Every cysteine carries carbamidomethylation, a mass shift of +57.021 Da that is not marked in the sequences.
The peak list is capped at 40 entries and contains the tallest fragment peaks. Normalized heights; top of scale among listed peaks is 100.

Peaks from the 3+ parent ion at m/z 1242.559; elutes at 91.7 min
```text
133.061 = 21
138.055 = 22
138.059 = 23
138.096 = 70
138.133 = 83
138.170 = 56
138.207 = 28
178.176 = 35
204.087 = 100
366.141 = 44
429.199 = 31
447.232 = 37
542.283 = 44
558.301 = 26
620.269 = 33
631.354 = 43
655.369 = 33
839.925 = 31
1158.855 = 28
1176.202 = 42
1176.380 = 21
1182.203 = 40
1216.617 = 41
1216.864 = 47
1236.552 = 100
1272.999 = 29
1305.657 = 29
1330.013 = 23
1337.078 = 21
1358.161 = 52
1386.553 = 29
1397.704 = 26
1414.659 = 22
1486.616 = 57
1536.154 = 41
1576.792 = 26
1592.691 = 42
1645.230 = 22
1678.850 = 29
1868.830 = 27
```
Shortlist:
1) EALDIIVSLLDEHGQGGNYYEDAHSCHSFQSAY: 60%
Neutral mass: 3724.655 Da
Annotation:
```text
133.061 = 21 = unknown
138.055 = 22 = unknown
138.059 = 23 = unknown
138.096 = 70 = unknown
138.133 = 83 = unknown
138.170 = 56 = unknown
138.207 = 28 = unknown
178.176 = 35 = unknown
204.087 = 100 = unknown
366.141 = 44 = unknown
429.199 = 31 = b4+
447.232 = 37 = unknown
542.283 = 44 = b5+
558.301 = 26 = unknown
620.269 = 33 = unknown
631.354 = 43 = unknown
655.369 = 33 = b6+
839.925 = 31 = unknown
1158.855 = 28 = unknown
1176.202 = 42 = unknown
1176.380 = 21 = unknown
1182.203 = 40 = unknown
1216.617 = 41 = unknown
1216.864 = 47 = unknown
1236.552 = 100 = prec-H2O+++
1272.999 = 29 = unknown
1305.657 = 29 = unknown
1330.013 = 23 = y23++
1337.078 = 21 = unknown
1358.161 = 52 = unknown
1386.553 = 29 = y24++
1397.704 = 26 = unknown
1414.659 = 22 = unknown
1486.616 = 57 = y26++
1536.154 = 41 = y27++
1576.792 = 26 = unknown
1592.691 = 42 = y28++
1645.230 = 22 = unknown
1678.850 = 29 = unknown
1868.830 = 27 = unknown
```

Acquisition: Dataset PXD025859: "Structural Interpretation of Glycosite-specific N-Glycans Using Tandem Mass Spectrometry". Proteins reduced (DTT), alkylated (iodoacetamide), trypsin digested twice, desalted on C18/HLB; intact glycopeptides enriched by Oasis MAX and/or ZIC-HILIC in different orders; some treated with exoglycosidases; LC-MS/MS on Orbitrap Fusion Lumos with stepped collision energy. The digest was prepared with trypsin. Tandem mass spectra were obtained on Orbitrap Fusion Lumos by means of HCD fragmentation.